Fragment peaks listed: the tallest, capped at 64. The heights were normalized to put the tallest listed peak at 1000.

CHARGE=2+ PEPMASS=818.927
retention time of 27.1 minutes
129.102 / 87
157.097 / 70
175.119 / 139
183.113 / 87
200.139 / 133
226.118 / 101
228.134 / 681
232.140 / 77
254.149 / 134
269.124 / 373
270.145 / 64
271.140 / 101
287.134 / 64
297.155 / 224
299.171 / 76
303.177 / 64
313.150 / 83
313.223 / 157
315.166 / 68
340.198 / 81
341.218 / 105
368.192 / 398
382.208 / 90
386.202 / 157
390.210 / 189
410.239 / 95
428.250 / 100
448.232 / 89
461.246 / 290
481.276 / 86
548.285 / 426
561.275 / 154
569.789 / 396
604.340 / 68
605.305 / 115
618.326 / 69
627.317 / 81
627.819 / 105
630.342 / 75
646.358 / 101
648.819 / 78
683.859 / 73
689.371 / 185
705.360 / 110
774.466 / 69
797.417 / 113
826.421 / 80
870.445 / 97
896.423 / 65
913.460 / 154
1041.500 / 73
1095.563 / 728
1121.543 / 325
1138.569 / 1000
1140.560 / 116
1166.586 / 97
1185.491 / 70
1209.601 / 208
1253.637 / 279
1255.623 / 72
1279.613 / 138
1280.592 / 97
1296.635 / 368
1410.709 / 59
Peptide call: AGVISAPQSHAR(cit)ASAGR (secure)
Modified residues: citrullination on R12
Calculated monoisotopic mass: 1635.8441 Da
Matched intensity: 59%
Source protein: Synaptojanin-1 (SYNJ1, O43426)
Protein positions: 1202-1218
Protein's organism: Homo sapiens
Order not fixed by the main ion series: A1-V3
Labelled peaks:
mz,ion
129.102,internal-GV-CO
157.097,internal-GV
175.119,y1
200.139,a3
226.118,internal-PQ
228.134,b3
232.140,y2
287.134,internal-ASAG
297.155,internal-APQ
303.177,y3
313.150,internal-PQS
313.223,a4
341.218,b4
390.210,y4
410.239,b5-H2O
428.250,b5
448.232,y9-H2O²⁺
461.246,y5
481.276,b6-H2O
561.275,y11-NH3²⁺
569.789,y11²⁺
605.305,y12²⁺
618.326,y6
648.819,y13²⁺
689.371,y7
705.360,y14²⁺
826.421,y8
896.423,y9-NH3
913.460,y9
1041.500,y10
1121.543,y11-NH3
1138.569,y11
1209.601,y12
1279.613,y13-NH3
1296.635,y13

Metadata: The origin of the sample is Homo sapiens. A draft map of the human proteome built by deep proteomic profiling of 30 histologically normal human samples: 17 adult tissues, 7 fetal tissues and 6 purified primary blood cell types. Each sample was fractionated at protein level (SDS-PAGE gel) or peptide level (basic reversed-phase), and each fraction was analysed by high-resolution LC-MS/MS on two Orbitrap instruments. The sample: clinical group: histologically normal; time: adult; material: retina; extract: basic reversed-phase peptide fractionation; method: basic reversed-phase fractionation, LTQ Orbitrap Elite; fraction: 01. Digestion was done with trypsin. For these spectra the fragmentation method was HCD.